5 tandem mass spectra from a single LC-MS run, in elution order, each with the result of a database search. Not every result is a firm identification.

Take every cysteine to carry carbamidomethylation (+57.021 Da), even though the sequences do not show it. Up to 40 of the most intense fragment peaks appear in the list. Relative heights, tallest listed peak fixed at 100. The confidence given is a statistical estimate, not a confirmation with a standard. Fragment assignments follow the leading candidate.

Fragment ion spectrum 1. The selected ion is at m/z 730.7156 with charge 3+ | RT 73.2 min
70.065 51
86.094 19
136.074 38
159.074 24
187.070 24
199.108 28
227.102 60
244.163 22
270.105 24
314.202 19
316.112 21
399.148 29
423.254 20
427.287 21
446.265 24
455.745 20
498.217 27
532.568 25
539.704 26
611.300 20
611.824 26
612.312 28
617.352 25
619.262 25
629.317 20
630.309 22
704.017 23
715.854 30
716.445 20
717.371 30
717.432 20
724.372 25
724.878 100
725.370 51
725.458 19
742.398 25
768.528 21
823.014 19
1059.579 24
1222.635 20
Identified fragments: 446.265 (y4), 617.352 (y5), 1059.579 (y10), 1222.635 (y11), 611.824 (y11^2), 724.878 (y13^2), 187.070 (b2), 316.112 (b3), 629.317 (b6), 742.398 (b7), 715.854 (y13-18^2), 399.148 (b4-18), 498.217 (b5-18), 611.300 (b6-18), 159.074 (a2), 199.108 (internal-PE-28), 227.102 (internal-PE), 70.065 (imm(P)), 86.094 (imm(L/I)), 136.074 (imm(Y))
Match: EGETVLLPEYGGTQVK[Carbamyl]LGEK - 20%; alternatively EGETVLLPEYGGTQVKLGEK[Carbamyl] - 15%; alternatively another sequence or form - 65%
Precursor neutral mass: 2189.125 Da

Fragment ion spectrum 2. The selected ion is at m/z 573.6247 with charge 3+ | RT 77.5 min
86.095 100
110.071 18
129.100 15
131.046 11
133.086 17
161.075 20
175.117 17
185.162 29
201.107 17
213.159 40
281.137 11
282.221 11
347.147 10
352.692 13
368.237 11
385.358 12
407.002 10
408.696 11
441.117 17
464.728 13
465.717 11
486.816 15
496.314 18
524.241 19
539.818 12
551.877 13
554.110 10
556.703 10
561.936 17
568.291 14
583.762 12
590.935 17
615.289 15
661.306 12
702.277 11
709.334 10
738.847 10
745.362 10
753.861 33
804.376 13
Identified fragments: no ion series assigned
Match: unknown
Precursor neutral mass: 1717.852 Da

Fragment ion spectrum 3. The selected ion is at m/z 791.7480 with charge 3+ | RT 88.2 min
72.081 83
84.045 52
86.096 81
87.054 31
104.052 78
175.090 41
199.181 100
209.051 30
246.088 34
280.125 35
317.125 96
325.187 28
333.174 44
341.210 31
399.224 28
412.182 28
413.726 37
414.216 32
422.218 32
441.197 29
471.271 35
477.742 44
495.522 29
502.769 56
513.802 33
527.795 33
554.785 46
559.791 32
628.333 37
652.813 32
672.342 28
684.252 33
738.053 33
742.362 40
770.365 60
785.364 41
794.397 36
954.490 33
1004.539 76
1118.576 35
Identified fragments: 333.174 (y3), 794.397 (y7), 1004.539 (y9), 502.769 (y9^2), 1118.576 (y10), 559.791 (y10^2), 399.224 (b4), 413.726 (b8^2), 954.490 (b9), 477.742 (b9^2), 628.333 (b12^2), 199.181 (a2), 246.088 (internal-MN), 317.125 (internal-AMN), 325.187 (internal-NPI), 72.081 (imm(V)), 84.045 (imm(Q-17)), 86.096 (imm(L/I)), 87.054 (imm(N)), 104.052 (imm(M))
Match: LIGDAAK[Carbamyl]NQVAMNPINTVFDAK - 40%; alternatively another sequence or form - 60%
Precursor neutral mass: 2372.222 Da

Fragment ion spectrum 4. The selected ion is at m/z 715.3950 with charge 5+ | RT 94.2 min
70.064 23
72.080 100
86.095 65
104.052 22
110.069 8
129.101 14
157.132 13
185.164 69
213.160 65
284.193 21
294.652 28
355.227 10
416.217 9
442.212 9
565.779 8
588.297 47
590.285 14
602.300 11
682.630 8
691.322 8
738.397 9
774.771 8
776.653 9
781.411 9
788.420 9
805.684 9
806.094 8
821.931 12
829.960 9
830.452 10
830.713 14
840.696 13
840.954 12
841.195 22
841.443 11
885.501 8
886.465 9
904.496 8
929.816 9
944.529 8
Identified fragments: no ion series assigned
Match: not identified
Precursor neutral mass: 3571.939 Da

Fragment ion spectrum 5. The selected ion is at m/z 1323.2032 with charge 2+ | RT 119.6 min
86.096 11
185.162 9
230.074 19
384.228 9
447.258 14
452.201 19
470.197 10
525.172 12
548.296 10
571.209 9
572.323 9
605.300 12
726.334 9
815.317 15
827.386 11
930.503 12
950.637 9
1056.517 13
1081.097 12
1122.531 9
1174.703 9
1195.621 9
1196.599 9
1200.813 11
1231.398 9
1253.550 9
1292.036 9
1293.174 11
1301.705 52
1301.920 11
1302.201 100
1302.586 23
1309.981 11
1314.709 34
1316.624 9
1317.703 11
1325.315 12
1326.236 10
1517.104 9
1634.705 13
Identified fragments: 447.258 (y4), 548.296 (y5), 1317.703 (y12), 1081.097 (y20^2), 1195.621 (y22^2), 930.503 (b8), 1314.709 (parent-17^2), 86.096 (imm(L/I))
Match: [Carbamyl]-VINDKFGIVEGLMTTVHSITATQK - 25%; alternatively another sequence or form - 75%
Precursor neutral mass: 2644.392 Da

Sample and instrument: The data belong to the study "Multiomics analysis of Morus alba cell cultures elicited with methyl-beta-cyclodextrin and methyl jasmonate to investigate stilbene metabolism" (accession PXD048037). Origin (species): Morus alba. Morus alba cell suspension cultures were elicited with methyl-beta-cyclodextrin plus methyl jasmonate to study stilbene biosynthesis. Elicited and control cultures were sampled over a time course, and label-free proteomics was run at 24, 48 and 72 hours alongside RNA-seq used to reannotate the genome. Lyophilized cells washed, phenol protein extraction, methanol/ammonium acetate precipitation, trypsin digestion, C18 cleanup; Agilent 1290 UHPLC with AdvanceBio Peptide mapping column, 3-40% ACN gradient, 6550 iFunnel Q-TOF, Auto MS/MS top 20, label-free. Conditions of this sample: material: suspension culture cells; extract: total protein, phenol extraction, tryptic digest. The enzyme used for digestion was trypsin. The instrument was 6550 iFunnel Q-TOF LC/MS, and the fragmentation method was CID.